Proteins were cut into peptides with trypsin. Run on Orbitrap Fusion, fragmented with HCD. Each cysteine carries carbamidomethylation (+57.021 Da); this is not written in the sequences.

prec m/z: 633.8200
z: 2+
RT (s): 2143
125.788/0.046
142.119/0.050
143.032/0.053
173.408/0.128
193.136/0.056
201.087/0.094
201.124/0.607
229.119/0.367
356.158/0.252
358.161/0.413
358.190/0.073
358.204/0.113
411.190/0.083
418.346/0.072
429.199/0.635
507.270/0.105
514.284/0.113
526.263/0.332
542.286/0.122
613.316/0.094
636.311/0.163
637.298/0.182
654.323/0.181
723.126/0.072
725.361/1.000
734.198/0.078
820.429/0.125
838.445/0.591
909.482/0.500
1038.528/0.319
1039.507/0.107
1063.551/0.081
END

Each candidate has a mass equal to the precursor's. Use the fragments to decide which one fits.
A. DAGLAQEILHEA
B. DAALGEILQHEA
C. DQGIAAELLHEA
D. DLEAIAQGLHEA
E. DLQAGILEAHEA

Option D. Ion types: b and y; matched: 1 for A, 1 for B, 1 for C, 12 for D and 3 for E.

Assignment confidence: secure, 99%
Fragment assignments: 201.087 is y2-H2O, 201.124 is a2, 229.119 is b2, 356.158 is y3, 358.161 is b3, 411.190 is b4-H2O, 429.199 is b4, 526.263 is y5, 542.286 is b5, 613.316 is b6, 636.311 is y6-H2O, 637.298 is y6-NH3, 654.323 is y6, 725.361 is y7, 820.429 is y8-H2O, 838.445 is y8, 909.482 is y9, 1038.528 is y10